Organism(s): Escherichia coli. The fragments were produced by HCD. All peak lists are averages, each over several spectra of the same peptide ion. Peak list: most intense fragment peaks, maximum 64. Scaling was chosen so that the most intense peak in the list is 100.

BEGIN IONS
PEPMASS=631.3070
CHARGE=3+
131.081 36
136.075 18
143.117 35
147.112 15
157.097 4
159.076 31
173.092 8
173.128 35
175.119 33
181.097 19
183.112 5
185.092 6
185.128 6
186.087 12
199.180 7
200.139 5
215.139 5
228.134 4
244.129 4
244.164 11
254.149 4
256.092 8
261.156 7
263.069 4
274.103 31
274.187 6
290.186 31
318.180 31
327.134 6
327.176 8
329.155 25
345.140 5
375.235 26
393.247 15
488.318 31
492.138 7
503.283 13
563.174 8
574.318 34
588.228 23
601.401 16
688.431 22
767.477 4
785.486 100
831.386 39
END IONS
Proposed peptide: SADASLADM(+15.99)NDPSLITVR
Confidence: firm
Modified residues: oxidation on M9 | Elemental formula: C77H130N22O31S | Bonds covered: 10 of 17 | Protein: Protein HemX (hemX, P09127) | Protein positions: 164-181
Annotated peaks: 131.081 -> a2; 157.097 -> internal PS-CO; 159.076 -> b2; 175.119 -> y1; 185.092 -> internal PS; 185.128 -> internal LA; 215.139 -> internal IT; 256.092 -> b3-H2O; 263.069 -> internal DM(+15.99); 274.103 -> b3; 274.187 -> y2; 327.134 -> internal NDP; 345.140 -> b4; 375.235 -> y3; 393.247 -> y7++; 488.318 -> y4; 492.138 -> internal DM(+15.99)ND; 601.401 -> y5; 688.431 -> y6; 767.477 -> y7-H2O; 785.486 -> y7